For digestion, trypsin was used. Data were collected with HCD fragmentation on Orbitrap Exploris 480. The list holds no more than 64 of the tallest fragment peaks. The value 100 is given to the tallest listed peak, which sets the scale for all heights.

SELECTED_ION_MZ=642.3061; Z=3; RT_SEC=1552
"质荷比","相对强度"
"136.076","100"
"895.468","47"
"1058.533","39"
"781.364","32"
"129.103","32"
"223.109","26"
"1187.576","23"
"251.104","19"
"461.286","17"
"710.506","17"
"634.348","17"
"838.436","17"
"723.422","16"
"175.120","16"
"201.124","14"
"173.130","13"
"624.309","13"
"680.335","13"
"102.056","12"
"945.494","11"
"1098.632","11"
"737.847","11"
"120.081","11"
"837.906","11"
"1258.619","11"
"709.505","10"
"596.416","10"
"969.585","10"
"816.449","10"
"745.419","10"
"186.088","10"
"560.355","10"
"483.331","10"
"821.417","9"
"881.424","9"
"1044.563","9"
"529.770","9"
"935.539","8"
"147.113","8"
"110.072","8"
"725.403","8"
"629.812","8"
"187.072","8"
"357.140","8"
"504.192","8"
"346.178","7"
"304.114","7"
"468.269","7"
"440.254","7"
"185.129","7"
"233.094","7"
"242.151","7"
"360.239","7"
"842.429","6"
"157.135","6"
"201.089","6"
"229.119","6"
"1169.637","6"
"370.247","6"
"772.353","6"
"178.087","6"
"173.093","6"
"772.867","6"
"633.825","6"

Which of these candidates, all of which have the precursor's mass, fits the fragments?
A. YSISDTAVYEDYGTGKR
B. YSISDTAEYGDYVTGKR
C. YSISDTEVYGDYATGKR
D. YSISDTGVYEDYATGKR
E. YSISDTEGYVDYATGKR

Candidate B: YSISDTAEYGDYVTGKR. Matched b and y ion counts: 12 for A, 17 for B, 11 for C, 11 for D and 11 for E.

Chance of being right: 0.99
Labelled peaks: imm. E (102.056) | imm. Y (136.076) | TA internal (173.093) | SI-CO internal (173.130) | y1+ (175.120) | AE internal (201.089) | SI internal (201.124) | a2+ (223.109) | b2-H2O+ (233.094) | b2+ (251.104) | SDT internal (304.114) | b3-H2O+ (346.178) | y3+ (360.239) | y4+ (461.286) | y9++ (529.770) | y5+ (560.355) | y11++ (629.812) | y12++ (680.335) | y6+ (723.422) | y13++ (737.847) | y14-H2O++ (772.353) | y14++ (781.364) | y7-NH3+ (821.417) | y15++ (837.906) | y16++ (881.424) | y8+ (895.468) | y9+ (1058.533) | y10+ (1187.576) | y11+ (1258.619)